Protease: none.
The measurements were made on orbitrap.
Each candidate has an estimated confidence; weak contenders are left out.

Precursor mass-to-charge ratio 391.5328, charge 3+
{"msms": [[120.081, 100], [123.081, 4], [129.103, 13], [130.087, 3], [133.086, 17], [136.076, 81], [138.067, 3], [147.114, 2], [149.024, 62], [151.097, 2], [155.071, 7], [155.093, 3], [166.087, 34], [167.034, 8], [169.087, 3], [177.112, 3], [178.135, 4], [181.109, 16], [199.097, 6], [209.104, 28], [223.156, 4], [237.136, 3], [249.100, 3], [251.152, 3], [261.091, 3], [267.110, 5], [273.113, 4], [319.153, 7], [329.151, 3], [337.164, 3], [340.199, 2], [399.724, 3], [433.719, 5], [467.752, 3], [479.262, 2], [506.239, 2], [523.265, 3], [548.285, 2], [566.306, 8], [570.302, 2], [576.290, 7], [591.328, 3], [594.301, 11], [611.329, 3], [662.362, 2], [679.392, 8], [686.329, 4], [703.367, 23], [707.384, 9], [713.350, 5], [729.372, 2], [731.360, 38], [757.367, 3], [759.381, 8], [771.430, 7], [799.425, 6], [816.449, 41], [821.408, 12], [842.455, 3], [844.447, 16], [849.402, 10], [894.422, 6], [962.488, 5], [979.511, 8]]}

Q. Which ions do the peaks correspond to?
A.
y1 +F: 166.087
y2 +Y: 329.151
b2 +HA: 209.104
b3 +Q: 337.164
b3++: 169.087
b5 +KE: 594.301
b6 +H: 731.360
b7 +L: 844.447
b3-H2O: 319.153
b5-H2O: 576.290
b6-H2O: 713.350
a2: 181.109
a5: 566.306
a6: 703.367
a7: 816.449
internal HL-CO: 223.156
internal EH-H2O: 249.100
internal HL: 251.152
internal EH: 267.110
internal QKEH: 523.265
imm(F): 120.081
imm(Y): 136.076

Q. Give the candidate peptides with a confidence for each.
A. HAQKEHLYF (prob. 99%)

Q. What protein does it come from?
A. BOS complex subunit NOMO1 (NOMO1, Q15155), residues 378 to 386; number of other genes with the same peptide: 2.

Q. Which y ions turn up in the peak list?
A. y1 and y2.